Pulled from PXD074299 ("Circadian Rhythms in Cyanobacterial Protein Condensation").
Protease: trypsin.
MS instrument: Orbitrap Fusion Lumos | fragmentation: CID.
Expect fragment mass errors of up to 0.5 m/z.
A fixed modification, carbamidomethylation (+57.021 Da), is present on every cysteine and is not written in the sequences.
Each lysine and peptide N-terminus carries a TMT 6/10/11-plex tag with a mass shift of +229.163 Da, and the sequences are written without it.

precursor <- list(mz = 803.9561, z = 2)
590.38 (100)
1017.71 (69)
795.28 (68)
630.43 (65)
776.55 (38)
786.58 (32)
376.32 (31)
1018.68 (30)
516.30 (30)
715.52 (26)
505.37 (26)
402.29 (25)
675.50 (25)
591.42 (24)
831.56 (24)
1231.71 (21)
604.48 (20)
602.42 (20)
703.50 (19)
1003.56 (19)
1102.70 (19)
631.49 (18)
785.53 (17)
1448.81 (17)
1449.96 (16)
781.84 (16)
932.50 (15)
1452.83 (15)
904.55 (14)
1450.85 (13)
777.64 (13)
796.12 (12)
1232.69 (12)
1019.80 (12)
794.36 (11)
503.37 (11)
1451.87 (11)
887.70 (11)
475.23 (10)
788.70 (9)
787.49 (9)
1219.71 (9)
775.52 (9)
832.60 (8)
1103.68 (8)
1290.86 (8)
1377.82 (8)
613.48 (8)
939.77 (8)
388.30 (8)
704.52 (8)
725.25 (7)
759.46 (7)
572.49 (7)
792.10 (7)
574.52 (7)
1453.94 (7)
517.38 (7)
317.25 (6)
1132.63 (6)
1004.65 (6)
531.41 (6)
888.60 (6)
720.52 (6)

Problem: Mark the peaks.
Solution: y1 +K = 376.32 | y2 +E = 505.37 | y3 +V = 604.48 | y4 +A = 675.50 | y5 +T = 776.55 | y6 +Q = 904.55 | y7 +L = 1017.71 | y8 +D = 1132.63 | y9 +S = 1219.71 | y10 +A = 1290.86 | b1 +S = 317.25 | b2 +A = 388.30 | b3 +S = 475.23 | b4 +D = 590.38 | b5 +L = 703.50 | b6 +Q = 831.56 | b7 +T = 932.50 | b8 +A = 1003.56 | b9 +V = 1102.70 | b10 +E = 1231.71 | y5-NH3 = 759.46 | b4-H2O = 572.49 | prec-H2O++ = 795.28 | b4 isotope = 591.42 | b5 isotope = 704.52 | y5 isotope = 777.64 | b6 isotope = 832.60 | b8 isotope = 1004.65 | y7 isotope = 1018.68 | b9 isotope = 1103.68 | b10 isotope = 1232.69

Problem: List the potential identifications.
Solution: SASDLQTAVEK, probability 0.99

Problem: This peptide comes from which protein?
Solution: PDZ/DHR/GLGF (Synpcc7942_1101, Q31P88), residues 343 to 353.

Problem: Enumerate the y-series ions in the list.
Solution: y1, y2, y3, y4, y5, y6, y7, y8, y9 and y10.